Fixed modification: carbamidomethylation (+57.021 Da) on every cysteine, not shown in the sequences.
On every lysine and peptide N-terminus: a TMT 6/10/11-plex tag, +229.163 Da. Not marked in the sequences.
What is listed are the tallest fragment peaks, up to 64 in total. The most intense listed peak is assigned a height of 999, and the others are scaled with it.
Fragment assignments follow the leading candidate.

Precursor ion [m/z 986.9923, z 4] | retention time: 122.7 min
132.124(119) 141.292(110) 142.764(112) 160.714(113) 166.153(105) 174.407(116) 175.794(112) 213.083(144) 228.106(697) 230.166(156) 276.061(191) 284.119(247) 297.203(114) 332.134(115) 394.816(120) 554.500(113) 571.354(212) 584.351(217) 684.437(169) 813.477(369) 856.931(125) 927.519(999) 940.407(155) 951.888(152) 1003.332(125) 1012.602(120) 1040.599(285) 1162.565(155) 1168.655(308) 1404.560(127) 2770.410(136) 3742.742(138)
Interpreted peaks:
mz,ion
927.52,b6
813.48,b5
1168.66,b8
1040.60,b7
284.12,internal PDA
584.35,internal PKE
571.35,b3
276.06,y2-NH3
684.44,b4
230.17,tag ion
940.41,y13(2+)
213.08,internal PD
1012.60,a7
Candidate sequences:
  LLDLENIQIPDAPPPIPKEPSNYDFVYDCN [0.60]
Precursor neutral mass: 3943.940 Da

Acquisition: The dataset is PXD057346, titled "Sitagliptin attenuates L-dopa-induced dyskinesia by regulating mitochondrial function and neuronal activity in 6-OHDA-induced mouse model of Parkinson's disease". The biological material was derived from Mus musculus. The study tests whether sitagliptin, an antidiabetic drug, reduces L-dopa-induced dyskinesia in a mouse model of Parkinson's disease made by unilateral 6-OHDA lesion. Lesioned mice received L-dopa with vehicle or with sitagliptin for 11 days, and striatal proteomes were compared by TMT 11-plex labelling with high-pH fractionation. Experimental condition: run type: fraction series; material: striatum; mixed conditions: vehicle + L-dopa and sitagliptin + L-dopa; fraction: fraction 05. The protease here was trypsin. Instrument: Orbitrap Exploris 240; fragmentation: HCD.